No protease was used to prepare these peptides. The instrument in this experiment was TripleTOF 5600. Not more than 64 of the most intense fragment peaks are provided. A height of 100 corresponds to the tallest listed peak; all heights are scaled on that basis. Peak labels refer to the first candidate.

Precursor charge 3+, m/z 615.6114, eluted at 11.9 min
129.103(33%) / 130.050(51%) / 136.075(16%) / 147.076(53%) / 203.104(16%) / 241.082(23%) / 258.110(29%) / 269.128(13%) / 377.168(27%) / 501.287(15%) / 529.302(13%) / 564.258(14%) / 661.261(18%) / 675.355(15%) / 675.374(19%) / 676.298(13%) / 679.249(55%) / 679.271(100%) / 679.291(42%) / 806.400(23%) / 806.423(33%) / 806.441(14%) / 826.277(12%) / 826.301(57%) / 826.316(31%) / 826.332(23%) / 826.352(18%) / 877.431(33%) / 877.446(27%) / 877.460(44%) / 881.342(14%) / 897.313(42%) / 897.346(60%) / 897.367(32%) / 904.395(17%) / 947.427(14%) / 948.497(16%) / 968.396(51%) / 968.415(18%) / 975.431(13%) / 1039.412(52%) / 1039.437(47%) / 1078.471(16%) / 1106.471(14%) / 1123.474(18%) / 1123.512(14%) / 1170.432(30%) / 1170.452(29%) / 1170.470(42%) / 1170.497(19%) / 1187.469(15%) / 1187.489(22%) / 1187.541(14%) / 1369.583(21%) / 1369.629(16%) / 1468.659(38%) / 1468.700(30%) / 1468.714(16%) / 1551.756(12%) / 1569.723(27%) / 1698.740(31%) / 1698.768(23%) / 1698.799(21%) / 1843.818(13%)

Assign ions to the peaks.
ion	m/z
y1	147.076
y3	377.168
y6	675.374
y7	806.400
y8	877.446
y9	948.497
b5	679.271
b6	826.301
b7	897.346
b8	968.396
b9	1039.412
b10	1170.452
b12	1369.583
b13	1468.659
b14	1569.723
b15	1698.740
y1-NH3	130.050
y2-H2O	258.110
b2-NH3	269.128
b5-H2O	661.261
b12-H2O++	676.298
imm. Y	136.075

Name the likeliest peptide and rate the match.
ERYDDM(ox)AAAMKAVTEQ, 0.98

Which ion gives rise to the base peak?
Peak m/z 679.271 -> b5: the first 5 residues (ERYDD), charge 1+.

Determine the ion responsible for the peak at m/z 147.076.
Peak m/z 147.076 -> y1: the last residue (Q), charge 1+.